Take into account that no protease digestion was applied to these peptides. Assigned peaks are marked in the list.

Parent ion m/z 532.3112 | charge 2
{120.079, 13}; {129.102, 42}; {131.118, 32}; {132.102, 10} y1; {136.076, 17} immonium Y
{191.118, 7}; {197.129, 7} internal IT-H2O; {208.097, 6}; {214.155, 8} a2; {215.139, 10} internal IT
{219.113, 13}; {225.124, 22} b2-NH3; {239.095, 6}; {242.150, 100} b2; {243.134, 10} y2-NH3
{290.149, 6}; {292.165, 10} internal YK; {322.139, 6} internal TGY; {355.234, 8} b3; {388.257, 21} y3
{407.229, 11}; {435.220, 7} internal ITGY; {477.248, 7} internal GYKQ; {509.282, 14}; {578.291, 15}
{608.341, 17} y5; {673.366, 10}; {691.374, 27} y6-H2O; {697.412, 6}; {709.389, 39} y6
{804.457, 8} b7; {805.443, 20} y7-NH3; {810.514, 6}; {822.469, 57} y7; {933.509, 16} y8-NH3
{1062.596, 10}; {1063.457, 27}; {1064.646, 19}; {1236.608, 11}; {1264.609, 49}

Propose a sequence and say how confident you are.
* LQITGYKQL (99%)

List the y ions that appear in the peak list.
y1, y3, y5, y6 and y7.

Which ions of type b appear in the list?
b2, b3 and b7.

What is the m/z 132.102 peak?
The ion y1 accounts for m/z 132.102: the last residue (L), charge 1+.

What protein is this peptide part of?
ELMO domain-containing protein 2 (ELMOD2, Q8IZ81), residues 100 to 108.